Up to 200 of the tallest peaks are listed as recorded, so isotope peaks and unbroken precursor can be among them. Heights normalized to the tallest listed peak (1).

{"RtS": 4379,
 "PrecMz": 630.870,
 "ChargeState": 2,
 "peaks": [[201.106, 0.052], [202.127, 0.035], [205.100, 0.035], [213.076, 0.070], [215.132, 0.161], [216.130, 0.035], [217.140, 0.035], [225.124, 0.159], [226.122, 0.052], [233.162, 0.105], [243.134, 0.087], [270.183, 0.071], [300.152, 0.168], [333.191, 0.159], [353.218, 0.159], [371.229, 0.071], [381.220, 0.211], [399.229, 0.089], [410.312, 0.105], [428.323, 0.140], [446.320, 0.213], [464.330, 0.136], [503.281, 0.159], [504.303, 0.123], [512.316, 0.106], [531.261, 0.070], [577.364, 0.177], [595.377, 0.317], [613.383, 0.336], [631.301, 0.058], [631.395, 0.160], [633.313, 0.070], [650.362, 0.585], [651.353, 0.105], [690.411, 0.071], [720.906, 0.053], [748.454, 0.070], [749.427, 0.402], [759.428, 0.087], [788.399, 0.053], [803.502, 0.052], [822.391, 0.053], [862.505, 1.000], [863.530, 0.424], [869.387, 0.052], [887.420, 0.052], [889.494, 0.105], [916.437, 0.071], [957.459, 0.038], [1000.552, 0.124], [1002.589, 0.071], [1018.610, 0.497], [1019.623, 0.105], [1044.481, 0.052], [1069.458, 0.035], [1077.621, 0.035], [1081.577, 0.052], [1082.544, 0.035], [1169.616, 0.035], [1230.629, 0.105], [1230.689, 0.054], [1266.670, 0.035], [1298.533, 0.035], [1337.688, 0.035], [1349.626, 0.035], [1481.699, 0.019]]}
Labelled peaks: 225.12 b2-H2O, 243.13 b2, 270.18 int. LGV, 300.15 b3, 333.19 y3, 371.23 a4, 381.22 b4-H2O, 399.23 b4, 512.32 b5, 650.36 y6, 749.43 y7, 862.51 y8, 1018.61 y10
Leading candidate: ELGVLVFGIGTR
How sure: 0.99
Cleavages seen: 6 of 11
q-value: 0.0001
Neutral mass: 1259.725 Da
Residues the ladder does not order: E1-L2, F7-I9, G10-R12

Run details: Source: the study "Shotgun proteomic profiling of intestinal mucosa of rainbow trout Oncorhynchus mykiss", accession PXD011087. The sample comes from Oncorhynchus mykiss. The digesting enzyme was trypsin. Acquisition was done on TripleTOF 5600.